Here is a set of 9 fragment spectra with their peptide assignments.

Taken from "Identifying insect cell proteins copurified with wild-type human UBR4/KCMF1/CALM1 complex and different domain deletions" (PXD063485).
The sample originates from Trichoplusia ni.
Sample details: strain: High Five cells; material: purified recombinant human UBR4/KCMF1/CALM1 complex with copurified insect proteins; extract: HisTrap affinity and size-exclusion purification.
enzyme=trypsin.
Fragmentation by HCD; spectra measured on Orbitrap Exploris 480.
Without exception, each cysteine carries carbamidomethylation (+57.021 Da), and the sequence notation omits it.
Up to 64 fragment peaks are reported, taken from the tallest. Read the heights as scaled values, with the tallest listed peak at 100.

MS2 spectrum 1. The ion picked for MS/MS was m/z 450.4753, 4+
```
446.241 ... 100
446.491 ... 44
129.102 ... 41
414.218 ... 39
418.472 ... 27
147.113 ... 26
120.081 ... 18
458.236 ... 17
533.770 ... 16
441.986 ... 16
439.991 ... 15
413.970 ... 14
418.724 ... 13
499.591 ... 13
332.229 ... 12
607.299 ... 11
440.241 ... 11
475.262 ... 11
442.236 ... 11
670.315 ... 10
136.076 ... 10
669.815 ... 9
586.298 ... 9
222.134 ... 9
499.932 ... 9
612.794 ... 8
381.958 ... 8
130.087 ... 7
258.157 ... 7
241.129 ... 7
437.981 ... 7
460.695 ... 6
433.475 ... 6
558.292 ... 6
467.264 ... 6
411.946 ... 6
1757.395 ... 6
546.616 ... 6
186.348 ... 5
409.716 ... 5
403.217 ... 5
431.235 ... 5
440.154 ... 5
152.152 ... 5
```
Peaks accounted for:
  120.081 Imm-F
  129.102 y1-H2O
  130.087 y1-NH3
  136.076 Imm-Y
  147.113 y1
  222.134 y4-H2O(2+)
  241.129 b2-NH3
  258.157 b2
  332.229 y3
  458.236 b4
  533.770 y9(2+)
  558.292 y5-NH3
  586.298 b5
  607.299 y10(2+)
  612.794 b10(2+)
  669.815 b11(2+)
  670.315 b11(2+) isotope
Proposed sequence: TRAEQFYRGDNEGKK
Estimated probability: 0.99
Not ruled out: none close
Modified residues: none; Chemical formula: C76H119N25O26; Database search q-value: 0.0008; Taxon: Trichoplusia ni

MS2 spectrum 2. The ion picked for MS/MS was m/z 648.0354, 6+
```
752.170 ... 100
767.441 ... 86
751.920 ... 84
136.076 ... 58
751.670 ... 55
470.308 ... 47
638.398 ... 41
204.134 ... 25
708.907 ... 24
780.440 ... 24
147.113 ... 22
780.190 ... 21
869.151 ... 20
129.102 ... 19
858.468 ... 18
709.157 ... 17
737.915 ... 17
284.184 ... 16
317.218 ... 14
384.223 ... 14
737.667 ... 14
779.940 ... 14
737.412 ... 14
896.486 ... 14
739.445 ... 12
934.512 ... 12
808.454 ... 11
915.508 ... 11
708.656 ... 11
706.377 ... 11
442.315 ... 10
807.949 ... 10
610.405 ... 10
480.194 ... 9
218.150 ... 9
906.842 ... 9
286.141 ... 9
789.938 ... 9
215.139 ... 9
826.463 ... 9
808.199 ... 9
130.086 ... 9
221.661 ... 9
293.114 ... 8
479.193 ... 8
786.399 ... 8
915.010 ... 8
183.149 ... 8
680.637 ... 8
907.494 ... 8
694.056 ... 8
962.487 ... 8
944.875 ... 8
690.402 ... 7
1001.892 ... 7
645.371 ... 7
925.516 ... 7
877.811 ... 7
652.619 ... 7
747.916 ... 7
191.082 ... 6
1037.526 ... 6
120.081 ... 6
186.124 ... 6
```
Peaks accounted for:
  129.102 y1-H2O
  130.086 y1-NH3
  136.076 Imm-Y
  147.113 y1
  186.124 y2-H2O
  204.134 y2
  284.184 b5(2+)
  286.141 internal LGD
  293.114 internal YE
  317.218 y3
  384.223 b7(2+)
  442.315 a4
  470.308 b4
  610.405 a6
  638.398 b6
  706.377 y6
  739.445 a7
  767.441 b7
  789.938 y13(2+)
  826.463 y20(3+)
  858.468 y14(2+)
  869.151 y21(3+)
  906.842 y22(3+)
  915.010 y15(2+)
  915.508 y15(2+) isotope
  1001.892 y25(3+)
Proposed sequence: LRSLPAELGDLIQLRELHLHNNYLRVLPYELGK
Estimated probability: 0.90
Not ruled out: none close
Modified residues: none; Chemical formula: C177H288N50O48; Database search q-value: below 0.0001

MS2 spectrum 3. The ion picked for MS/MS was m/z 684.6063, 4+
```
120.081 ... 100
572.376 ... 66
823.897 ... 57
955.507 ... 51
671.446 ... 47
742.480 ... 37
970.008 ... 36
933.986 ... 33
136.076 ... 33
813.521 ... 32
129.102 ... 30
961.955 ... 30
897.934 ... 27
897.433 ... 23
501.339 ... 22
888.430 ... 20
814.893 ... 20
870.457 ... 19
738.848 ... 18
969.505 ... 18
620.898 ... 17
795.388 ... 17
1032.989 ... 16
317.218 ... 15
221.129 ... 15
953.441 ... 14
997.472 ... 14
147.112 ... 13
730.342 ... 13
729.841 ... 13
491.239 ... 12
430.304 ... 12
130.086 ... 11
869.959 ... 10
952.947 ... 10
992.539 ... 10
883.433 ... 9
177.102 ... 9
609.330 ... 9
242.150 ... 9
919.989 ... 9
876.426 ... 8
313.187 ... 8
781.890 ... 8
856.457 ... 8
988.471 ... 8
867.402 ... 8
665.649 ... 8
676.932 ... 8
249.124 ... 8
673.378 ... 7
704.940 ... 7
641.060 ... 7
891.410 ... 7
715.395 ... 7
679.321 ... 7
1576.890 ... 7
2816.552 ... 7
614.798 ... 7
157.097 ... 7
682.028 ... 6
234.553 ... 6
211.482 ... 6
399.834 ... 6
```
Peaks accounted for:
  120.081 Imm-F
  129.102 y1-H2O
  130.086 y1-NH3
  147.112 y1
  242.150 internal AAV
  313.187 internal AAVA
  317.218 y3
  430.304 y4
  491.239 b4-H2O
  501.339 y5
  572.376 y6
  614.798 b11-H2O(2+)
  671.446 y7
  679.321 b12-H2O(2+)
  729.841 b13-H2O(2+)
  730.342 b13-H2O(2+) isotope
  738.848 b13(2+)
  742.480 y8
  795.388 b14(2+)
  813.521 y9
  814.893 b15-H2O(2+)
  823.897 b15(2+)
  888.430 b16-H2O(2+)
  897.433 b16(2+)
  897.934 b16(2+) isotope
  952.947 b17-H2O(2+)
  953.441 b17-NH3(2+)
  961.955 b17(2+)
  988.471 b18-H2O(2+)
  997.472 b18(2+)
  1032.989 b19(2+)
Proposed sequence: ENKHPARSPNDETLGFEAAVAALGLK
Estimated probability: 0.90
Not ruled out: none close
Modified residues: none; Chemical formula: C119H191N35O39; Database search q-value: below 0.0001; Taxon: Trichoplusia ni

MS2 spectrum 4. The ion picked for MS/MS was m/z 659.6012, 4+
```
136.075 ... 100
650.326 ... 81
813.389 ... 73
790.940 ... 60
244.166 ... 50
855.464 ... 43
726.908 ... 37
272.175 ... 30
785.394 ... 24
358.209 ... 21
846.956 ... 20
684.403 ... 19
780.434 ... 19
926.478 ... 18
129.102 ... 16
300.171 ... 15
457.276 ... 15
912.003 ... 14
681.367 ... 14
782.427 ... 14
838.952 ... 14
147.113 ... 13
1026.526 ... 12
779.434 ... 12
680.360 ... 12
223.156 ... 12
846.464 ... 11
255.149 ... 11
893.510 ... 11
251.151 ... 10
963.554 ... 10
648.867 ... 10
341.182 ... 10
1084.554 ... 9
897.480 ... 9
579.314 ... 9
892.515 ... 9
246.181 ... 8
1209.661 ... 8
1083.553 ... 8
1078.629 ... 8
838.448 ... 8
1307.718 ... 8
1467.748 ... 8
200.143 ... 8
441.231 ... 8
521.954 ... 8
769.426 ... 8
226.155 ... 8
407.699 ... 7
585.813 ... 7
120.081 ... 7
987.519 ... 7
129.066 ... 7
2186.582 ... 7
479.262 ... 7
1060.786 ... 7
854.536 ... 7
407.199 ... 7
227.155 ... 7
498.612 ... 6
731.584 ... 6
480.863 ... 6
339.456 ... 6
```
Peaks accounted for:
  129.102 y1-H2O
  136.075 Imm-Y
  147.113 y1
  223.156 a2
  226.155 y2-H2O
  244.166 y2
  251.151 b2
  341.182 y3-NH3
  358.209 y3
  407.199 b7(2+)
  457.276 y4
  479.262 b4
  648.867 y11(2+)
  650.326 b6
  684.403 y6
  726.908 y13(2+)
  782.427 y14-NH3(2+)
  785.394 a7
  790.940 y14(2+)
  813.389 b7
  846.464 y15-H2O(2+)
  846.956 y15-NH3(2+)
  855.464 y15(2+)
  912.003 y16(2+)
  926.478 b8
Proposed sequence: HILDGNYLEQGVERIVDQVVNPK
Estimated probability: 0.99
Not ruled out: none close
Modified residues: none; Chemical formula: C116H187N33O37; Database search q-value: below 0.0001; Taxon: Trichoplusia ni

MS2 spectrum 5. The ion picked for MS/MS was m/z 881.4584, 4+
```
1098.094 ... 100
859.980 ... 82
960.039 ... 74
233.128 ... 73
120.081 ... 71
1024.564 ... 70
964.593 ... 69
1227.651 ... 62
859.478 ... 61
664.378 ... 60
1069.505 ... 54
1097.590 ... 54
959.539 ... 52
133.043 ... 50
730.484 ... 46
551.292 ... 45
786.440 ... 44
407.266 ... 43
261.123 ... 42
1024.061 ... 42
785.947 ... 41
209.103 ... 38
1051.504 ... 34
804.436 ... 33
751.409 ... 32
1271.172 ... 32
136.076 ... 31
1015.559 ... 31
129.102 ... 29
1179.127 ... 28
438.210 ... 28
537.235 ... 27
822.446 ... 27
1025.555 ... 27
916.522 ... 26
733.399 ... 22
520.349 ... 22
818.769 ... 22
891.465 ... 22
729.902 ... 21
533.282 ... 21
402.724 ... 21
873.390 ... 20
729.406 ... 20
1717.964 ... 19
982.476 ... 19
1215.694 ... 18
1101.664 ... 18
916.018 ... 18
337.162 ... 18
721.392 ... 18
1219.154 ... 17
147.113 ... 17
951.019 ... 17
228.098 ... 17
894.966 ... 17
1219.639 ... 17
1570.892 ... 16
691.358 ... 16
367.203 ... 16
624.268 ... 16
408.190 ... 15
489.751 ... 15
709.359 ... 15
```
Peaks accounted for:
  120.081 Imm-F
  129.102 y1-H2O
  133.043 Imm-C(cam)
  136.076 Imm-Y
  147.113 y1
  209.103 b2
  233.128 internal PY-CO
  261.123 internal PY
  337.162 b3
  367.203 b7-H2O(2+)
  402.724 b8-H2O(2+)
  407.266 y3
  408.190 internal PYF
  438.210 b4
  520.349 y4
  533.282 b5-H2O
  537.235 internal PYFE
  551.292 b5
  624.268 internal PYFES
  664.378 b6
  729.406 y12(2+)
  729.902 y12(2+) isotope
  730.484 y6
  733.399 b7-H2O
  751.409 b7
  785.947 y13(2+)
  804.436 b8-H2O
  818.769 y20(3+)
  822.446 b8
  859.478 y14(2+)
  859.980 y14(2+) isotope
  916.018 y15(2+)
  916.522 y15(2+) isotope
  951.019 y16-NH3(2+)
  959.539 y16(2+)
  960.039 y16(2+) isotope
  964.593 y8
  982.476 b9
  1015.559 y17-NH3(2+)
  1024.061 y17(2+)
  1024.564 y17(2+) isotope
  1051.504 b10-H2O
  1069.505 b10
  1097.590 y18(2+)
  1098.094 y18(2+) isotope
  1101.664 y9
  1179.127 y19(2+)
  1215.694 y10
  1219.154 y20-NH3(2+)
  1227.651 y20(2+)
  1271.172 y21(2+)
  1570.892 y13
  1717.964 y14
Proposed sequence: AHQTILSACSPYFESIFLQNNHPHPIIFLK
Estimated probability: 0.99
Not ruled out: none close
Modified residues: only the fixed ones; Chemical formula: C164H244N42O43S; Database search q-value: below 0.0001; Taxon: Trichoplusia ni

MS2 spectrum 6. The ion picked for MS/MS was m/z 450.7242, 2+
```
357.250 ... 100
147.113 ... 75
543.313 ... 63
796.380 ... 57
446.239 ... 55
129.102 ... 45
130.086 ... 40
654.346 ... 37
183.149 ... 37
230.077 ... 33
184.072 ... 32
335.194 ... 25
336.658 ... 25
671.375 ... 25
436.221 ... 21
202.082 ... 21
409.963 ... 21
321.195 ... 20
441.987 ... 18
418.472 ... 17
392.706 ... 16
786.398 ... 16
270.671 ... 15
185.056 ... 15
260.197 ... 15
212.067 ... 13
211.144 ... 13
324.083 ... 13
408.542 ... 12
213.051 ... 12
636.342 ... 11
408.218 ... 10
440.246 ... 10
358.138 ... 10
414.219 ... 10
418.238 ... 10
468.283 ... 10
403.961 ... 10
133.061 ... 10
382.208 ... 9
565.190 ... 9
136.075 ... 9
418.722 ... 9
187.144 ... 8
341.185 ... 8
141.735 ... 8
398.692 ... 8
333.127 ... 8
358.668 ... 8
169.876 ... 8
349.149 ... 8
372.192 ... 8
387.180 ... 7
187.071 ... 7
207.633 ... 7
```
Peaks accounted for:
  129.102 y1-H2O
  130.086 y1-NH3
  147.113 y1
  183.149 internal PI-CO
  187.071 internal GE
  202.082 a2
  211.144 internal PI
  212.067 b2-H2O
  213.051 b2-NH3
  230.077 b2
  260.197 y2
  357.250 y3
  358.138 b3
  468.283 y4-H2O
  543.313 y5
  654.346 y6-NH3
  671.375 y6
  786.398 y7
Proposed sequence: NDQGEPIK
Estimated probability: 0.99
Not ruled out: none close
Modified residues: none; Chemical formula: C37H61N11O15; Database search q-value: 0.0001; Taxon: Trichoplusia ni

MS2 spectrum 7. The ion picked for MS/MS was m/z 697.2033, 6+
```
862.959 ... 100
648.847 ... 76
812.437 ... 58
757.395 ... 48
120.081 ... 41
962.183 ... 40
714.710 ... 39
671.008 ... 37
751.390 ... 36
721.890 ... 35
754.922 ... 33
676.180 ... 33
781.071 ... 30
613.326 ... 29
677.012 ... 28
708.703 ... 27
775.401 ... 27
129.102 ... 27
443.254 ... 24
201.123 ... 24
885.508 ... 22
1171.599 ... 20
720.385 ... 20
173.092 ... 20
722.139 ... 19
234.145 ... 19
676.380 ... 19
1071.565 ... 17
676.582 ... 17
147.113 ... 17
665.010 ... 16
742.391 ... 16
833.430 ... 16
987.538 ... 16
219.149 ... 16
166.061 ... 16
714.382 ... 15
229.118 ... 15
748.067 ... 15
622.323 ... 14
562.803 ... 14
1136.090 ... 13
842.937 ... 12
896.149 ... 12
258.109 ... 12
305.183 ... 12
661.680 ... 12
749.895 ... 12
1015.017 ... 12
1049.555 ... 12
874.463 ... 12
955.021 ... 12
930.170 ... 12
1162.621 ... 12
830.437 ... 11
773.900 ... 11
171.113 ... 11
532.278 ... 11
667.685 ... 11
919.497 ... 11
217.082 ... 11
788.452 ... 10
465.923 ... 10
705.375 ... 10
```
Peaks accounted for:
  120.081 Imm-F
  129.102 y1-H2O
  147.113 y1
  171.113 internal GI
  173.092 a2
  201.123 internal DI-CO
  217.082 internal TD
  229.118 internal DI
  234.145 y2
  258.109 b3
  465.923 y13(3+)
  562.803 y10(2+)
  613.326 y11(2+)
  648.847 y12(2+)
  677.012 b19(3+)
  714.710 b20(3+)
  754.922 y14(2+)
  757.395 b21(3+)
  773.900 b15(2+)
  781.071 b22(3+)
  812.437 y15(2+)
  833.430 b16-H2O(2+)
  862.959 y16(2+)
  874.463 y8
  919.497 y17(2+)
  955.021 y18(2+)
  987.538 y9
  1015.017 b19(2+)
  1071.565 b20(2+)
Proposed sequence: EAGIVHIERASTPNAHPTFIQALTDIVATHLRCGPAVSK
Estimated probability: 0.90
Not ruled out: none close
Modified residues: only the fixed ones; Chemical formula: C183H297N55O55S; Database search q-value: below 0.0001; Taxon: Trichoplusia ni

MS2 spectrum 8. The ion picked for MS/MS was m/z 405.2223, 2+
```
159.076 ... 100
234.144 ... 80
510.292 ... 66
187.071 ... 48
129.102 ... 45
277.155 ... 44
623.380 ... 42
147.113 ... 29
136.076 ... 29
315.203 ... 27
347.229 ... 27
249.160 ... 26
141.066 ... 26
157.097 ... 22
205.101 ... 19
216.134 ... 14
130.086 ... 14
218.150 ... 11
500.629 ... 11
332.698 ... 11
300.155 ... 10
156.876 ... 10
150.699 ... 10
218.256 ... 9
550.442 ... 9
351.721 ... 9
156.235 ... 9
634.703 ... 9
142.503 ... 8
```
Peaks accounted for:
  129.102 y1-H2O
  130.086 y1-NH3
  136.076 Imm-Y
  147.113 y1
  159.076 a2
  187.071 b2
  216.134 y2-H2O
  234.144 y2
  249.160 internal LY-CO
  277.155 internal LY
  300.155 b3
  347.229 y3
  510.292 y4
  623.380 y5
Proposed sequence: DALYISK
Estimated probability: 0.99
Not ruled out: none close
Modified residues: none; Chemical formula: C37H60N8O12; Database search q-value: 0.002

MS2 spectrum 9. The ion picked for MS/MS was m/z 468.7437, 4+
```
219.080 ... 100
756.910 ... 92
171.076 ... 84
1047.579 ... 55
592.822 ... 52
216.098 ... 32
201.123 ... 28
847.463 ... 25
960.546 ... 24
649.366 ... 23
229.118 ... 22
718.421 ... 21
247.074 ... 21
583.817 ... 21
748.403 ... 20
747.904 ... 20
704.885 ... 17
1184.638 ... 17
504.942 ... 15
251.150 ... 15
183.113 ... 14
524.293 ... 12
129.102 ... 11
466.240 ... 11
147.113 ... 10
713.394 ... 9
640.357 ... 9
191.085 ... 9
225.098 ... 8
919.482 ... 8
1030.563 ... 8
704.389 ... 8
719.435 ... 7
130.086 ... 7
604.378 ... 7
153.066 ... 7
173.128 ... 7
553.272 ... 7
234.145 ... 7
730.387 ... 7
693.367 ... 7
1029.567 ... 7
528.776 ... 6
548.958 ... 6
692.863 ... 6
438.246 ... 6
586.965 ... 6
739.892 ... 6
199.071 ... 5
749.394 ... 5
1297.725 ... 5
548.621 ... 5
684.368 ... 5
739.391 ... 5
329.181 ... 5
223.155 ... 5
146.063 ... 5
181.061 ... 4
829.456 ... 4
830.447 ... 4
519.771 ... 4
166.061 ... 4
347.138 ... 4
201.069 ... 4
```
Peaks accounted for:
  129.102 y1-H2O
  130.086 y1-NH3
  147.113 y1
  191.085 internal MS-CO
  201.069 internal MS-H2O
  201.123 a2
  216.098 internal SQ
  219.080 internal MS
  223.155 internal LH-CO
  225.098 internal HS
  229.118 b2
  234.145 y2
  247.074 internal DM
  251.150 internal LH
  329.181 internal SQL
  347.138 internal MSQ
  466.240 internal SQLH
  504.942 y13(3+)
  524.293 y9(2+)
  548.621 y14(3+)
  548.958 y14(3+) isotope
  583.817 y10-H2O(2+)
  586.965 y15(3+)
  592.822 y10(2+)
  604.378 y5
  640.357 y11-H2O(2+)
  649.366 y11(2+)
  704.389 y12-H2O(2+)
  704.885 y12-NH3(2+)
  713.394 y12(2+)
  718.421 y6
  747.904 y13-H2O(2+)
  748.403 y13-NH3(2+)
  756.910 y13(2+)
  829.456 y7-H2O
  847.463 y7
  960.546 y8
  1029.567 y9-H2O
  1030.563 y9-H2O isotope
  1047.579 y9
  1184.638 y10
  1297.725 y11
Proposed sequence: IDMSQLHSLENTRISK
Estimated probability: 0.90
Not ruled out: none close
Modified residues: none; Chemical formula: C78H134N24O27S; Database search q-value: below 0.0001